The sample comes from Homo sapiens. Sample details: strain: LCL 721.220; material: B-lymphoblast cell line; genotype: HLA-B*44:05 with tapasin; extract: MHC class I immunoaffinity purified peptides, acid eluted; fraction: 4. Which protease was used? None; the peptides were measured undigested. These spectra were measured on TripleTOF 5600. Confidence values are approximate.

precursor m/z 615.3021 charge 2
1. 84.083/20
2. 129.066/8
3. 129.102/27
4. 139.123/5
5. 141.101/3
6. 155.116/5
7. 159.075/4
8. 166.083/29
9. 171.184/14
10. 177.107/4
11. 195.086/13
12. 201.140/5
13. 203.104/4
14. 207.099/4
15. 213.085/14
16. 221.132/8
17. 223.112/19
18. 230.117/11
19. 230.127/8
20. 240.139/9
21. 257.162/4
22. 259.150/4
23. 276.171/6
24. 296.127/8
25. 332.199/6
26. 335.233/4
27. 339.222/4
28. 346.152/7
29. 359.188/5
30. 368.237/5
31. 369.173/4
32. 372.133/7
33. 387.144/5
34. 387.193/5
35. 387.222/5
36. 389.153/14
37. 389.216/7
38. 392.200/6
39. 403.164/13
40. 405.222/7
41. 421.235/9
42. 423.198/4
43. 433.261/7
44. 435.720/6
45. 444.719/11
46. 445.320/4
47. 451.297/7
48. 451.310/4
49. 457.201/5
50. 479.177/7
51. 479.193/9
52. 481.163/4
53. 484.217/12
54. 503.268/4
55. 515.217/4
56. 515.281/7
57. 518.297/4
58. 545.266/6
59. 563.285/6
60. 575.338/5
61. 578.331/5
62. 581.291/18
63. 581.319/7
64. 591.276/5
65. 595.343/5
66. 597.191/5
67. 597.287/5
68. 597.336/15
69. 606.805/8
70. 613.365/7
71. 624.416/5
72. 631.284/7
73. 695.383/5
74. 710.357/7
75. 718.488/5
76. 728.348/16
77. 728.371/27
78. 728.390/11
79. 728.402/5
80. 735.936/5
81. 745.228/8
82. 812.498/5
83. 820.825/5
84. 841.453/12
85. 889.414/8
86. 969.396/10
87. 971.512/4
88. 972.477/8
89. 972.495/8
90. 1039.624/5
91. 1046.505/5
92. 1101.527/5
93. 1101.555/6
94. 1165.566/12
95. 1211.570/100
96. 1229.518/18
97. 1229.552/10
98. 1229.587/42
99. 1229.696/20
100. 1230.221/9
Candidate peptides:
1. QEMLFKETGF (0.99)
Theoretical neutral mass: 1228.5798 Da | Precursor mass error: +8.0 ppm | Protein: Tyrosine-protein phosphatase non-receptor type 2 (PTPN2, P17706) | Measured neutral mass: 1228.590 Da | Order taken from the database: K6-T8
Peaks accounted for:
166.08,y1
223.11,y2
230.12,a2
389.15,b3
392.20,internal MLF
444.72,b7-H2O^2
484.22,b4-H2O
518.30,internal LFKE
563.29,y5-H2O
581.29,y5
631.28,b5-H2O
710.36,y6-H2O
728.37,y6
841.45,y7
889.41,b7-NH3
972.48,y8
1046.51,b9-H2O
1101.53,y9
1229.59,p